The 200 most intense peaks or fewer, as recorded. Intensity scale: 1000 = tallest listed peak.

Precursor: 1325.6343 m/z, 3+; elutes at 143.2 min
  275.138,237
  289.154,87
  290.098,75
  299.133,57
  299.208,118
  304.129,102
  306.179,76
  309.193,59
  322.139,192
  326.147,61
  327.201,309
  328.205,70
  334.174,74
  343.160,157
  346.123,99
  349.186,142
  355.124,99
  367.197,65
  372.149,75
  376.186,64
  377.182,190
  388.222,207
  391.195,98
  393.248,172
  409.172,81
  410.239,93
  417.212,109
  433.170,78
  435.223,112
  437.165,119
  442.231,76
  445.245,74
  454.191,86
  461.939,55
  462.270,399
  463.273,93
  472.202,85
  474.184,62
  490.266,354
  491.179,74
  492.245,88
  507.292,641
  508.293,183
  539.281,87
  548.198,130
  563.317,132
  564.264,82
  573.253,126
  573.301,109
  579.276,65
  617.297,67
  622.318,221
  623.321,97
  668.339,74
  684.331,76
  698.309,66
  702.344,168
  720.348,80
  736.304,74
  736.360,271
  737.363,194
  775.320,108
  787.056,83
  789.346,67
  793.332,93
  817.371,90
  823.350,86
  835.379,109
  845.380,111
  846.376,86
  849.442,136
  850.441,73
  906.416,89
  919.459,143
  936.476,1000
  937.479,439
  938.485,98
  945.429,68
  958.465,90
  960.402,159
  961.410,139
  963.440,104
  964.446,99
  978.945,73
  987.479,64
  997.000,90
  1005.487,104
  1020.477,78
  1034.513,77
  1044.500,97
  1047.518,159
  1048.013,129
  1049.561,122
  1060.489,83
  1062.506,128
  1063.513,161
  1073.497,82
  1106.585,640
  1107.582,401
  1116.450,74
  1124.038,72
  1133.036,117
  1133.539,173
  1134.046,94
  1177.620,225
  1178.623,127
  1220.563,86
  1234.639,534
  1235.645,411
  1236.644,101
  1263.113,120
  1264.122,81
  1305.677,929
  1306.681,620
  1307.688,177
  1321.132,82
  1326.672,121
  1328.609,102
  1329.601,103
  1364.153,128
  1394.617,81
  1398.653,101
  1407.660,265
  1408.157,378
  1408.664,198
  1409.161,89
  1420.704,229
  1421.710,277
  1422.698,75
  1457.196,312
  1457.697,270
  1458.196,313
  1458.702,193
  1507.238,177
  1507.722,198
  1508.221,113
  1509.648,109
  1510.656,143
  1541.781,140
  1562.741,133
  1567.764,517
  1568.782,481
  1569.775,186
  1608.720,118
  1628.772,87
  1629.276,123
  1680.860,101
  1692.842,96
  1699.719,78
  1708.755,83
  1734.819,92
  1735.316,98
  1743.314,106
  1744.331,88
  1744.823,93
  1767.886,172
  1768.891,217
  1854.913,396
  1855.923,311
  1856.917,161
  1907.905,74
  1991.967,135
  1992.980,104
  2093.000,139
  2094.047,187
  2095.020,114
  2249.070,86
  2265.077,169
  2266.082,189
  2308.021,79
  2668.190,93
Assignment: GVLGYTEDQVVSSDFIGDTHSSIFDAGAGISLNDNFVK
Conf.: firm, 99%
Elemental formula: C175H264N44O62
Precursor mass error: -1.2 ppm
Backbone bonds with an ion: 27 of 37
Protein match: Glyceraldehyde-3-phosphate dehydrogenase (gapdhs, A0A8C4DAI2)
Species: Dicentrarchus labrax
Neutral mass: 3973.881 Da
Order not shown by the fragments: G1-G4, T6-E7, S13-D14, F15-I16, G17-T19, F36-K38
Labelled peaks: y3 393.248 | y4 507.292 | y5 622.318 | y6 736.360 | y7 849.442 | y8 936.476 | y9 1049.561 | y10 1106.585 | y11 1177.620 | y12 1234.639 | y13 1305.677 | y14 1420.704 | y15 1567.764 | y16 1680.860 | y17 1767.886 | y18 1854.913 | y19 1991.967 | y22 2265.077 | y22²⁺ 1133.036 | y24²⁺ 1263.113 | y26²⁺ 1364.153 | y27²⁺ 1407.660 | y28²⁺ 1457.196 | y33²⁺ 1743.314 | b4 327.201 | b5 490.266 | b7 720.348 | b8 835.379 | b9 963.440 | b10 1062.506 | b34²⁺ 1734.819 | y8-NH3 919.459 | y19-H2O²⁺ 987.479 | y22-H2O²⁺ 1124.038 | y27-H2O²⁺ 1398.653 | b4-H2O 309.193 | b6-H2O 573.301 | b7-H2O 702.344 | b8-H2O 817.371 | b9-H2O 945.429 | b10-H2O 1044.500 | a4 299.208 | a5 462.270 | a10 1034.513 | int SSD 290.098 | int GYT-H2O 304.129 | int GYT 322.139 | int THS 326.147 | int LGY 334.174 | int DQV 343.160 | int TED 346.123 | int DFI 376.186 | int LGYT 435.223 | int SSDF 437.165 | int DQVV 442.231 | int EDQV 472.202 | int TEDQ 474.184 | b4 isotope 328.205 | a5 isotope 463.273 | y4 isotope 508.293 | y5 isotope 623.321 | y6 isotope 737.363 | y7 isotope 850.441 | y8 isotope 937.479 | y8 2nd isotope 938.485 | b9 isotope 964.446 | b10 isotope 1063.513 | y10 isotope 1107.582 | y22²⁺ isotope 1133.539 | y22²⁺ 2nd isotope 1134.046 | y11 isotope 1178.623 | y12 isotope 1235.645 | y12 2nd isotope 1236.644 | y13 isotope 1306.681 | y13 2nd isotope 1307.688 | y27²⁺ isotope 1408.157 | y27²⁺ 2nd isotope 1408.664 | y27²⁺ 3rd isotope 1409.161 | y14 isotope 1421.710 | y28²⁺ isotope 1457.697 | y28²⁺ 2nd isotope 1458.196 | y28²⁺ 3rd isotope 1458.702 | b34²⁺ isotope 1735.316 | y17 isotope 1768.891 | y18 isotope 1855.923 | y18 2nd isotope 1856.917 | y19 isotope 1992.980 | y22 isotope 2266.082

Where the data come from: This sample is of Dicentrarchus labrax origin. Proteins were digested with trypsin. Analysis was carried out on Q Exactive.